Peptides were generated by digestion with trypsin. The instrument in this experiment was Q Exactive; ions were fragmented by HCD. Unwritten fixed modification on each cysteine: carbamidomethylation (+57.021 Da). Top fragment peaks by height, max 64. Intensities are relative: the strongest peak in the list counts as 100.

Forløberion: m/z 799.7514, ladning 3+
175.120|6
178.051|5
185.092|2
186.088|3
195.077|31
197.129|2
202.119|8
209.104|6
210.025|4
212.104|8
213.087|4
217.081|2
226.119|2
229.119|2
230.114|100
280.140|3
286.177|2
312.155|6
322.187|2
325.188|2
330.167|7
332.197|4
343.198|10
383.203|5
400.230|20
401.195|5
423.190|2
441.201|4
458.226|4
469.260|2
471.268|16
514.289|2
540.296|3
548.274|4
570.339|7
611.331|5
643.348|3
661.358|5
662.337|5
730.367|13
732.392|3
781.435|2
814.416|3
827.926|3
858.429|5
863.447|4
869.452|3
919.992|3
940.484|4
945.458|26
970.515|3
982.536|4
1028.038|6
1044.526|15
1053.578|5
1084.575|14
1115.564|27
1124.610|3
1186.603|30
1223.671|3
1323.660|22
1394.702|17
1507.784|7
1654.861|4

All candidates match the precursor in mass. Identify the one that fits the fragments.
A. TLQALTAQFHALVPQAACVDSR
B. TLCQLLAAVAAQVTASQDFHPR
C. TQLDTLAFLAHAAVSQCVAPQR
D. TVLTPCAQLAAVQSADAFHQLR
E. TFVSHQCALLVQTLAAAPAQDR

Option C, TQLDTLAFLAHAAVSQCVAPQR. The counts of b and y ions that match are 3 for A, 1 for B, 24 for C, 5 for D and 1 for E.

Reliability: almost certain, 99%
Fragment matches: b2 230.114 | y11 1186.603 | y10 1115.564 | y8 945.458 | y12 1323.660 | y3 400.230 | y13 1394.702 | y4 471.268 | y9 1044.526 | y20++ 1084.575 | y6 730.367 | b3 343.198 | b2-H2O 212.104 | a2 202.119 | y5 570.339 | int. LDT 330.167 | y14 1507.784 | int. LDT-H2O 312.155 | y1 175.120 | y19++ 1028.038 | int. AH 209.104 | y3-NH3 383.203 | y7 858.429 | y12++ 662.337 | int. LAF 332.197 | b4 458.226 | y15 1654.861 | b4-NH3 441.201 | y16++ 863.447 | b2-NH3 213.087 | y17++ 919.992 | y15++ 827.926 | y18++ 970.515 | int. AHA 280.140 | b3-H2O 325.188 | int. TLA 286.177 | int. DT 217.081 | int. PQ 226.119 | int. FLAH 469.260 | int. LAH 322.187 | int. LD 229.119